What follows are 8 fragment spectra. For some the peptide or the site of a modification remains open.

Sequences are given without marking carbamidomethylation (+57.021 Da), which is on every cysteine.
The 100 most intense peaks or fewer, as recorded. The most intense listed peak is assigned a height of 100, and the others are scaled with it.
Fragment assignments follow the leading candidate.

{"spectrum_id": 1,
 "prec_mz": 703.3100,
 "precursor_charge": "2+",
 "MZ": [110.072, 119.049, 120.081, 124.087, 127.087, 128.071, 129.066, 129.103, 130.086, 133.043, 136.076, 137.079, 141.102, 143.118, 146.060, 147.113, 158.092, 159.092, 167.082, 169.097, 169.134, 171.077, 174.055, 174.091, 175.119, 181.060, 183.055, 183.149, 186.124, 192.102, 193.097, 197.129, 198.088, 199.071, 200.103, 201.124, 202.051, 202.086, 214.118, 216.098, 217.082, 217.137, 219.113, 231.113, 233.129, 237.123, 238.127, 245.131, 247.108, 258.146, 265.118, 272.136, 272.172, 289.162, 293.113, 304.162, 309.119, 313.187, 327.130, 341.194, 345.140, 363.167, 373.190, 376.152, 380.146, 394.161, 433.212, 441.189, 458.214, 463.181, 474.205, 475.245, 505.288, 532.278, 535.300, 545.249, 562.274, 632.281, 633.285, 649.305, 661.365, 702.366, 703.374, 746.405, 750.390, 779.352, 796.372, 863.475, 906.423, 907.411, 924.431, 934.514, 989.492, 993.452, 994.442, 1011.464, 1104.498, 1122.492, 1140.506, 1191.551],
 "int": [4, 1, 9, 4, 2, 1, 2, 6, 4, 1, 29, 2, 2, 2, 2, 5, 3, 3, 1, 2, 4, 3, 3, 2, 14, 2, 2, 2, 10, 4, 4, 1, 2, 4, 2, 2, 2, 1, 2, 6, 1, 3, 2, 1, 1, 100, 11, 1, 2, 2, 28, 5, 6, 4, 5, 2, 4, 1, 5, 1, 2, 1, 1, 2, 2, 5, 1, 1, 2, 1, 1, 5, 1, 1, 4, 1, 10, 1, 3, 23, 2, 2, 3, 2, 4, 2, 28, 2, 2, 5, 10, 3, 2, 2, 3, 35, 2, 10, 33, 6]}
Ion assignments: 175.119 is y1, 289.162 is y2, 475.245 is y3, 562.274 is y4, 649.305 is y5, 796.372 is y6, 924.431 is y7, 1011.464 is y8, 1140.506 is y9, 265.118 is b2, 394.161 is b3, 158.092 is y1-NH3, 272.136 is y2-NH3, 458.214 is y3-NH3, 545.249 is y4-NH3, 632.281 is y5-NH3, 779.352 is y6-NH3, 906.423 is y7-H2O, 907.411 is y7-NH3, 993.452 is y8-H2O, 994.442 is y8-NH3, 1122.492 is y9-H2O, 247.108 is b2-H2O, 376.152 is b3-H2O, 463.181 is b4-H2O, 237.123 is a2, 198.088 is internal SQ-H2O, 199.071 is internal ES-H2O, 216.098 is internal SQ, 217.082 is internal ES, 293.113 is internal YE, 327.130 is internal ESQ-H2O, 345.140 is internal ESQ, 363.167 is internal SQF, 380.146 is internal YES, 120.081 is immonium F, 136.076 is immonium Y, 159.092 is immonium W, 137.079 is immonium Y 13C, 238.127 is a2 13C, 633.285 is y5-NH3 13C
Possible peptides: {"TYESQFSSWNR with an M+1 precursor": "90%"}

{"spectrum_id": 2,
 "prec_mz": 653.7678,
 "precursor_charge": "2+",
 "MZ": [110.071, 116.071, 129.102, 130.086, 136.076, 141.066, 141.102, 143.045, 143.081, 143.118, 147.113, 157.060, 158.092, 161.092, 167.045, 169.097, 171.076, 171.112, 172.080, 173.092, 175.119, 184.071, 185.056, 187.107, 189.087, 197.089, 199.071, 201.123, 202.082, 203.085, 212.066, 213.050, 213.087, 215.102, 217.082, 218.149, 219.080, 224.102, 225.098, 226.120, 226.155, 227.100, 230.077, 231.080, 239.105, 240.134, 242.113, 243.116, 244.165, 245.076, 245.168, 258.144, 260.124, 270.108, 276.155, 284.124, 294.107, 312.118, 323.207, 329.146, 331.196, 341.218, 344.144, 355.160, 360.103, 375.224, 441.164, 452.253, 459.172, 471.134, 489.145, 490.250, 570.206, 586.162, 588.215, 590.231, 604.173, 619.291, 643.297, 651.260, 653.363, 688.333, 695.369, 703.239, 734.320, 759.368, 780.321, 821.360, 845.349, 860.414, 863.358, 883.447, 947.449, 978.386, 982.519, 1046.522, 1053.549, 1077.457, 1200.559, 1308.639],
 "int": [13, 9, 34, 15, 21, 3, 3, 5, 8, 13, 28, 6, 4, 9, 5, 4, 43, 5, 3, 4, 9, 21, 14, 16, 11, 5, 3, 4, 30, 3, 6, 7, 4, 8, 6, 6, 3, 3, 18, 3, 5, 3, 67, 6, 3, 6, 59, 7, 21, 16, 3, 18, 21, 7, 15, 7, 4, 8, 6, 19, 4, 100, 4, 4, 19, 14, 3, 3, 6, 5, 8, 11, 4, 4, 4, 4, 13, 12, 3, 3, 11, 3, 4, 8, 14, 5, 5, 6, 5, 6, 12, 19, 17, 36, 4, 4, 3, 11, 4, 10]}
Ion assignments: 147.113 is y1, 276.155 is y2, 375.224 is y3, 490.250 is y4, 619.291 is y5, 734.320 is y6, 863.358 is y7, 978.386 is y8, 1077.457 is y9, 230.077 is b2, 329.146 is b3, 129.102 is y1-H2O, 130.086 is y1-NH3, 258.144 is y2-H2O, 845.349 is y7-H2O, 212.066 is b2-H2O, 213.050 is b2-NH3, 312.118 is b3-NH3, 202.082 is a2, 344.144 is internal VDE, 360.103 is internal DED, 459.172 is internal DVDE, 489.145 is internal DEDE, 203.085 is a2 13C, 231.080 is b2 13C
Possible peptides: {"NDVDEDEDVEK": "99%"}

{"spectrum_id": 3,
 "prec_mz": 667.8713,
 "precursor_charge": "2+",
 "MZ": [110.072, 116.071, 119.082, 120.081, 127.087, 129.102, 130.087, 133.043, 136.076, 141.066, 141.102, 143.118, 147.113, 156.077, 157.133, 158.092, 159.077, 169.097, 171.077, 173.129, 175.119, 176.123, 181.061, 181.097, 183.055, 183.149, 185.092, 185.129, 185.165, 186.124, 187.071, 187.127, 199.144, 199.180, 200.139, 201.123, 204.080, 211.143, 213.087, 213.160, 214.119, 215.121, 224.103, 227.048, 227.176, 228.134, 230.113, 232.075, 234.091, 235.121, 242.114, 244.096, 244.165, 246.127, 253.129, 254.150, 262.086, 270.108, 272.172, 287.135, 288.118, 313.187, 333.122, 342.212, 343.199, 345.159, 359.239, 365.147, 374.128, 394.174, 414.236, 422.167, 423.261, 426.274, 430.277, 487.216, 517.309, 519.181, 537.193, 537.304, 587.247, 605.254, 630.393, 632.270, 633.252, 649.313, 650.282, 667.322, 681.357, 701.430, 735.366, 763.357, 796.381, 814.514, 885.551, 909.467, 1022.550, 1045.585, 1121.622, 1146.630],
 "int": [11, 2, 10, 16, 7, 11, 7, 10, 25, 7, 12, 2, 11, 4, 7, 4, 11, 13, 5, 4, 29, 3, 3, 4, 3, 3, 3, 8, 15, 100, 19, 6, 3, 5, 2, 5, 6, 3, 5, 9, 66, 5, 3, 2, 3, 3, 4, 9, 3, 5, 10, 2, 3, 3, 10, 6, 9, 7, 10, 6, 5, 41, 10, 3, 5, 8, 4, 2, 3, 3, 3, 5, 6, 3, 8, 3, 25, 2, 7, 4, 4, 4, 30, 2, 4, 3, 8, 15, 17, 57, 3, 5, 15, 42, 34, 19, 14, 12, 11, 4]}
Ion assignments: 147.113 is y1, 423.261 is y3, 537.304 is y4, 681.357 is y6, 796.381 is y7, 909.467 is y8, 1022.550 is y9, 1121.622 is y10, 214.119 is b2, 313.187 is b3, 426.274 is b4, 129.102 is y1-H2O, 130.087 is y1-NH3, 186.124 is a2, 365.147 is internal SNY, 374.128 is internal DGSN, 422.167 is internal GSNY, 136.076 is immonium Y, 187.127 is a2 13C, 215.121 is b2 13C
Possible peptides: {"NVVILDGSNYIK": "99%"}

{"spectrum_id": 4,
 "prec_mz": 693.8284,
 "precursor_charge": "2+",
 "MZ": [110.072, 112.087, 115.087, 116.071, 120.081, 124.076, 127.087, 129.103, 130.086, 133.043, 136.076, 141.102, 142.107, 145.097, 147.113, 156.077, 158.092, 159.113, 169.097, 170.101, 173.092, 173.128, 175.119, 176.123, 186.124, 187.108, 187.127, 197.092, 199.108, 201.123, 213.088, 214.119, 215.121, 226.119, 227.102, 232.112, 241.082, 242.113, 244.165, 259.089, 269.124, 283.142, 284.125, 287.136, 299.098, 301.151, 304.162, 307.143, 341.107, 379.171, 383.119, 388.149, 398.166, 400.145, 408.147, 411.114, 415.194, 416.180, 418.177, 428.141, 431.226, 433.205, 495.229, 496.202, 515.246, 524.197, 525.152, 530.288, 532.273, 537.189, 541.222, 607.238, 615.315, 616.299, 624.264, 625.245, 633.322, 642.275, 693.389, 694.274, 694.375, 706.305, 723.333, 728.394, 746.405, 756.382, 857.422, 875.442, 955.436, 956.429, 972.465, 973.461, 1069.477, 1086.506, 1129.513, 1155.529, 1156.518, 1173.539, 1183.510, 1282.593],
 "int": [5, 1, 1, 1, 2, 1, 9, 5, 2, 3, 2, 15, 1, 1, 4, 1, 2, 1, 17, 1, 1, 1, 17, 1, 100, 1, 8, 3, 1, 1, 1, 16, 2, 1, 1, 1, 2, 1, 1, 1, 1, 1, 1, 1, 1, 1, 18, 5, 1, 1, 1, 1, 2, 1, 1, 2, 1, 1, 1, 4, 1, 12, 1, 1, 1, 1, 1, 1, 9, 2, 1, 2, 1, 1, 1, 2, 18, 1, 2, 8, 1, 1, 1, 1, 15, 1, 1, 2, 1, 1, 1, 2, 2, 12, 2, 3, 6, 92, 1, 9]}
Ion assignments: 175.119 is y1, 304.162 is y2, 433.205 is y3, 532.273 is y4, 633.322 is y5, 746.405 is y6, 875.442 is y7, 1086.506 is y9, 1173.539 is y10, 214.119 is b2, 301.151 is b3, 398.166 is b4, 158.092 is y1-NH3, 287.136 is y2-NH3, 415.194 is y3-H2O, 416.180 is y3-NH3, 515.246 is y4-NH3, 615.315 is y5-H2O, 616.299 is y5-NH3, 728.394 is y6-H2O, 972.465 is y8-NH3, 1069.477 is y9-NH3, 1155.529 is y10-H2O, 1156.518 is y10-NH3, 197.092 is b2-NH3, 283.142 is b3-H2O, 284.125 is b3-NH3, 186.124 is a2, 159.113 is internal VS-CO, 169.097 is internal VS-H2O, 173.128 is internal TV-CO, 187.108 is internal VS, 201.123 is internal TV, 299.098 is internal SD(-18.01)N, 341.107 is internal D(-18.01)NE, 428.141 is internal SD(-18.01)NE, 112.087 is immonium R-NH3, 170.101 is internal VS-H2O 13C, 176.123 is y1 13C, 187.127 is a2 13C, 215.121 is b2 13C, 973.461 is y8-NH3 13C
Possible peptides: {"NVSD(-18.01)NELTVEER": "90%"}

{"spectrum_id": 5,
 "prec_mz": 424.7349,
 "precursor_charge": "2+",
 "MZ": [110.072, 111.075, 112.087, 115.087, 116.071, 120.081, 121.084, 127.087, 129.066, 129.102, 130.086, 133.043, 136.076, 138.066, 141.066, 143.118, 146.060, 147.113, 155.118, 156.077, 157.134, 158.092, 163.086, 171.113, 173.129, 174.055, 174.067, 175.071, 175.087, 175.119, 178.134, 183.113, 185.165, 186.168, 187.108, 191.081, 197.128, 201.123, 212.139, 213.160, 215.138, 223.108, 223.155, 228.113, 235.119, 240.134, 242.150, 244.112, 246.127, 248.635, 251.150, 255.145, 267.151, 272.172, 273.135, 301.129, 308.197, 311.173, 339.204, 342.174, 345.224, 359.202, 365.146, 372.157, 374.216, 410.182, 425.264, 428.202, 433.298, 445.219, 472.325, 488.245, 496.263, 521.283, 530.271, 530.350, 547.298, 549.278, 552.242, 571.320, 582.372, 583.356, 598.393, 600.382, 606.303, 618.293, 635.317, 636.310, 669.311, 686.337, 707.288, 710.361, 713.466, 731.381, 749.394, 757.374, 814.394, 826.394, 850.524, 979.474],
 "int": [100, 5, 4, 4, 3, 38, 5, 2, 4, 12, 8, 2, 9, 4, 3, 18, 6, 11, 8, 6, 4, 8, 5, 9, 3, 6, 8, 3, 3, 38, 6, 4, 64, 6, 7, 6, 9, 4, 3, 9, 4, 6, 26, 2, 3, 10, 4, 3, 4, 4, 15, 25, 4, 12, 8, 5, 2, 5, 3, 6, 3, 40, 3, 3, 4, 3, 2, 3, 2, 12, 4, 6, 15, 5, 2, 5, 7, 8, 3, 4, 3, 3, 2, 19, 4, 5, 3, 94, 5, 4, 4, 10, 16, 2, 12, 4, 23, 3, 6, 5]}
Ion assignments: 175.119 is y1, 272.172 is y2, 549.278 is y4, 636.310 is y5, 749.394 is y6, 213.160 is b2, 158.092 is y1-NH3, 255.145 is y2-NH3, 445.219 is y3-NH3, 731.381 is y6-H2O, 185.165 is a2, 365.146 is internal SSW(+3.99), 112.087 is immonium R-NH3, 186.168 is a2 13C
Possible peptides: {"VISSW(+3.99)PR": "90%"}

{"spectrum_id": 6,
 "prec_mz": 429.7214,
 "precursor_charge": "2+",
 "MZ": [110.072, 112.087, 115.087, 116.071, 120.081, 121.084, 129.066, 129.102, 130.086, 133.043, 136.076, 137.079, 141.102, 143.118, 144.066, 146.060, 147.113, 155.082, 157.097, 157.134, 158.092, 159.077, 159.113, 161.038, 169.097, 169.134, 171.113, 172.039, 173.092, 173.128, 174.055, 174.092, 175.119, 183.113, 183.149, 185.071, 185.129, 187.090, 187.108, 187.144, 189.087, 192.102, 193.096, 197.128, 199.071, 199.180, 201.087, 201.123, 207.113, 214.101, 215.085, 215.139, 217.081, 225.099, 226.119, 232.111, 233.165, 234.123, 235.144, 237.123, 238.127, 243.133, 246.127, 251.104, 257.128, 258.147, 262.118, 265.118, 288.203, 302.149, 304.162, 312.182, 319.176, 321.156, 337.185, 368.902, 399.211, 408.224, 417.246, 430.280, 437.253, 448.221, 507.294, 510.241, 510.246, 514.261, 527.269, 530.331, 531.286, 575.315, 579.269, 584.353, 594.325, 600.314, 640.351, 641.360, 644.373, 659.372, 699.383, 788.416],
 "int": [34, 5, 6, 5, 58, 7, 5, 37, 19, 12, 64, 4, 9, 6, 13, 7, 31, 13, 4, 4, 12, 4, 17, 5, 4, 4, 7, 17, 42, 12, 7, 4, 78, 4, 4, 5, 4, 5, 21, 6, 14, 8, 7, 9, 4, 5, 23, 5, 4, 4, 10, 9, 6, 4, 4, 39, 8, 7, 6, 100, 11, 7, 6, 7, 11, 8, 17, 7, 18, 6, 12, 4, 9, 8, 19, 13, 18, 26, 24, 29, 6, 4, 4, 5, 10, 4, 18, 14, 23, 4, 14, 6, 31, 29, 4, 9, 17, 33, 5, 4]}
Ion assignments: 147.113 is y1, 337.185 is y2, 408.224 is y3, 507.294 is y4, 594.325 is y5, 265.118 is b2, 129.102 is y1-H2O, 130.086 is y1-NH3, 319.176 is y2-H2O, 237.123 is a2, 258.147 is internal SVA, 448.221 is internal SVAW(+3.99), 136.076 is immonium Y, 137.079 is immonium Y 13C, 238.127 is a2 13C
Possible peptides: {"TYSVAW(+3.99)K": "75%"}

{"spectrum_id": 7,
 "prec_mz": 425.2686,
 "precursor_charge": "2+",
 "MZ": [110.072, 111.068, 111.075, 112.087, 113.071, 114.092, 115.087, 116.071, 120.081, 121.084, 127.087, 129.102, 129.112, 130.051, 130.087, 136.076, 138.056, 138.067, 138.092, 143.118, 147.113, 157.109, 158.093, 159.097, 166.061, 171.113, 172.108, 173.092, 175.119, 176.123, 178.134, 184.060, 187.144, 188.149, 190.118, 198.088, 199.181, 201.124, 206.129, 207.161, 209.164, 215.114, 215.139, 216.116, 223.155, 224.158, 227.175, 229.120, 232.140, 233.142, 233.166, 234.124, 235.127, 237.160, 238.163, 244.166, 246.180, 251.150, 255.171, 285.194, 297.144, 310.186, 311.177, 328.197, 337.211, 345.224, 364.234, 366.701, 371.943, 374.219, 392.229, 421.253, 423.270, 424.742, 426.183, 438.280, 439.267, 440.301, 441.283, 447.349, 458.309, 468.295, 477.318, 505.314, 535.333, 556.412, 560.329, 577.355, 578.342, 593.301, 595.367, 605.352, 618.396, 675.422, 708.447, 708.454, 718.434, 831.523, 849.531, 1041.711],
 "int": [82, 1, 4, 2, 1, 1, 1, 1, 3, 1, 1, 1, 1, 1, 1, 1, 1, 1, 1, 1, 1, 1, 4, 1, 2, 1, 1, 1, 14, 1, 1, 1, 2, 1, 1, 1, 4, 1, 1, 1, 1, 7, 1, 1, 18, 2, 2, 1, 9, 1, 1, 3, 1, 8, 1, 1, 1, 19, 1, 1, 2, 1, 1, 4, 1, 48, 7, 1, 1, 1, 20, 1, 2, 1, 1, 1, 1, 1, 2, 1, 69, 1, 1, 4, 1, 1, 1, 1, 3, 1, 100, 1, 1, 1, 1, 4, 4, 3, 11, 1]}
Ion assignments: 175.119 is y1, 232.140 is y2, 345.224 is y3, 458.309 is y4, 595.367 is y5, 708.454 is y6, 255.171 is b2, 392.229 is b3, 505.314 is b4, 618.396 is b5, 675.422 is b6, 157.109 is y1-H2O, 158.093 is y1-NH3, 215.114 is y2-NH3, 328.197 is y3-NH3, 440.301 is y4-H2O, 441.283 is y4-NH3, 578.342 is y5-NH3, 237.160 is b2-H2O, 374.219 is b3-H2O, 114.092 is a1, 227.175 is a2, 364.234 is a3, 477.318 is a4, 849.531 is precursor, 143.118 is internal LG-CO, 171.113 is internal LG, 223.155 is internal LH-CO, 251.150 is internal LH, 421.253 is internal HLLG, 110.072 is immonium H, 112.087 is immonium R-NH3, 129.112 is immonium R, 111.075 is immonium H 13C, 159.097 is y1-NH3 13C, 176.123 is y1 13C, 216.116 is y2-NH3 13C, 224.158 is internal LH-CO 13C, 233.142 is y2 13C, 238.163 is b2-H2O 13C
Possible peptides: {"(+27.99)-ILHLLGR": "40%", "(+27.99)-ILHILGR": "40%"}
Leucine and isoleucine cannot be told apart here.

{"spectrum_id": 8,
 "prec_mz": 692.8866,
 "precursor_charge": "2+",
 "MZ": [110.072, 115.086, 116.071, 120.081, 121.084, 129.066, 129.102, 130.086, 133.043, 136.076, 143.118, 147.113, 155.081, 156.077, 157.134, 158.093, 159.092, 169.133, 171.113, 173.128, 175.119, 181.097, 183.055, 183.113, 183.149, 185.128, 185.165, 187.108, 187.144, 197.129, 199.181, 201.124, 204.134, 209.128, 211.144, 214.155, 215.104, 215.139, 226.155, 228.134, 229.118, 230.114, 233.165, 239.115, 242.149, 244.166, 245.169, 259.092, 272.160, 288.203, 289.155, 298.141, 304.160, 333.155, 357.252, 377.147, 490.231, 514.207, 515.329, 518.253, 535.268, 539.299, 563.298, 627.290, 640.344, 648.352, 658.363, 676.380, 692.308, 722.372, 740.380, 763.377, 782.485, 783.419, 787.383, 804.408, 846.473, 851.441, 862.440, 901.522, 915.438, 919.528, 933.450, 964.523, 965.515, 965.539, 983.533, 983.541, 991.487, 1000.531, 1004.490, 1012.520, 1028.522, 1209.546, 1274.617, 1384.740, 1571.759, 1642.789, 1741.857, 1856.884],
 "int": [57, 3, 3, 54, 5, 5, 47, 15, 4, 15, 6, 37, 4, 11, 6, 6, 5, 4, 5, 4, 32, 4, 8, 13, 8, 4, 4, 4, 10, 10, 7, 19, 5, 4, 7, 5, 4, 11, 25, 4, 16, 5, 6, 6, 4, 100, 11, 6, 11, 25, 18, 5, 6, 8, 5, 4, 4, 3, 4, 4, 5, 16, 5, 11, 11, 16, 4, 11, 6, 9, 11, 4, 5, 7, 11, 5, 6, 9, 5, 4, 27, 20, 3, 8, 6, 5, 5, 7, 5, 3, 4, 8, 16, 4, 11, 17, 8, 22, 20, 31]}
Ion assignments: 147.113 is y1, 244.166 is y2, 357.252 is y3, 846.473 is y7, 983.533 is y8, 289.155 is b2, 539.299 is b4, 640.344 is b5, 787.383 is b6, 915.438 is b7, 1028.522 is b8, 129.102 is y1-H2O, 130.086 is y1-NH3, 226.155 is y2-H2O, 851.441 is b7-CH4SO, 964.523 is b8-CH4SO, 1000.531 is a8, 377.147 is internal TM(+15.99)Q, 490.231 is internal TM(+15.99)QL, 514.207 is internal HTM(+15.99)Q, 110.072 is immonium H, 120.081 is immonium F, 121.084 is immonium F 13C, 245.169 is y2 13C
Possible peptides: {"(+27.99)-FLIHTM(+15.99)QLLPK": "90%"}

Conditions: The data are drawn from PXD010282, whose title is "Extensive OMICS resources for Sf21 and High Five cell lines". Species in the dataset: Spodoptera frugiperda and Trichoplusia ni. The digestion used trypsin. Fragment m/z values are singly charged equivalents where a charge could be assigned, and as recorded otherwise.